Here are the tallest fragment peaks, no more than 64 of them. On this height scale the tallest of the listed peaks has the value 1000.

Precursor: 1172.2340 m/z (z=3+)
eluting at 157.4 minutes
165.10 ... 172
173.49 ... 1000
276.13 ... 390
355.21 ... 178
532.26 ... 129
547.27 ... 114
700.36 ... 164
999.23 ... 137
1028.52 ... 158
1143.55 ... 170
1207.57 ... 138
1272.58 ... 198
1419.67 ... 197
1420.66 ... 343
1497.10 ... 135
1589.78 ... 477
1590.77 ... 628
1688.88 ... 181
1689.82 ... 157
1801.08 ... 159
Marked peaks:
y3	355.21
y6	700.36
y9	1028.52
y10	1143.55
y11	1272.58
y12	1419.67
y14	1589.78
b2	276.13
y14 M+1	1590.77
Interpretation: FQSSAVMALQEASEAYLVGLFEDTNLC[+58.0055]AIHAK
Match probability: 90%
Precursor error: +0.2 ppm; Intensity explained: 49%; Bonds covered: 8 of 31; Neutral mass: 3513.680 Da

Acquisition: Sampled organism(s): Sus scrofa. Experimental condition: material: vocal fold; treatment: decellularized. Protease used: trypsin. Recorded on Orbitrap Fusion.